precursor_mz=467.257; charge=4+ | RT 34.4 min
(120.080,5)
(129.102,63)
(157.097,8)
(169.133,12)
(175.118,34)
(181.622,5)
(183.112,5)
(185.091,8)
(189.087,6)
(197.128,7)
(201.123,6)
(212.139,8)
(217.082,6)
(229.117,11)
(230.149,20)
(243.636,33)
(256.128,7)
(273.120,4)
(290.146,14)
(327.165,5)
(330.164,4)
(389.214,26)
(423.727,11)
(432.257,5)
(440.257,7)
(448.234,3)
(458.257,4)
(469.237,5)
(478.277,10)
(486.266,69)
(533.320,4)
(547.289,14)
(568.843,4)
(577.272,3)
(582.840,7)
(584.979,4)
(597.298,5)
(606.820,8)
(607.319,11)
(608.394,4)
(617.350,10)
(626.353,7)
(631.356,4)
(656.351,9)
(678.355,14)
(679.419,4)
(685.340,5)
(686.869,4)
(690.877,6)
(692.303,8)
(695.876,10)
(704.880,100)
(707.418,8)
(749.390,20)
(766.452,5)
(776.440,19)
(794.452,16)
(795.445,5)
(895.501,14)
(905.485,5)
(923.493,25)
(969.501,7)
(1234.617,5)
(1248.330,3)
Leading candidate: LDTKPVSRPVASEPVDR
Probability: 0.99
Could also be: none
Modified residues: none | Chemical formula: C80H136N24O27 | Calculated mass: 1865.0007 Da | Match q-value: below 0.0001 | Measured neutral mass: 1864.999 Da
Marked peaks: 169.133 is internal PV-CO | 175.118 is y(1) | 189.087 is internal DT-CO | 197.128 is internal PV | 201.123 is a(2) | 212.139 is internal TK-H2O | 217.082 is internal DT | 229.117 is b(2) | 230.149 is internal TK | 243.636 is y(4)^2 | 273.120 is y(2)-NH3 | 290.146 is y(2) | 330.164 is b(3) | 389.214 is y(3) | 458.257 is b(4) | 469.237 is y(4)-NH3 | 486.266 is y(4) | 582.840 is b(11)^2 | 584.979 is y(16)^3 | 597.298 is y(5)-H2O | 606.820 is y(11)^2 | 617.350 is b(12)-H2O^2 | 626.353 is b(12)^2 | 656.351 is y(12)^2 | 690.877 is b(13)^2 | 695.876 is y(13)-H2O^2 | 704.880 is y(13)^2 | 969.501 is y(9)
Likely interfering peptide: SPAAEGVFR, charge 2, m/z 467.24; its peaks: 185.091 is b(2) | 256.128 is b(3) | 327.165 is b(4) | 478.277 is y(4) | 607.319 is y(5) | 678.355 is y(6) | 749.390 is y(7)

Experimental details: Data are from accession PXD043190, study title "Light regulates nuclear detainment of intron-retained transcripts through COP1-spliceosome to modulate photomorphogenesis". Sample: Arabidopsis thaliana. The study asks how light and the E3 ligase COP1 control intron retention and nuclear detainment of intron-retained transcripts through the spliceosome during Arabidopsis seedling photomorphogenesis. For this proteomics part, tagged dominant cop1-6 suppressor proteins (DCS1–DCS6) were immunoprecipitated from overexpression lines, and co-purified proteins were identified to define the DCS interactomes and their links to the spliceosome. The sample: genotype: DCS1 overexpression (YFP tag); treatment: immunoprecipitation bait DCS1 (YFP tag). Protease for the digest: trypsin. Acquisition: HCD on Orbitrap Fusion.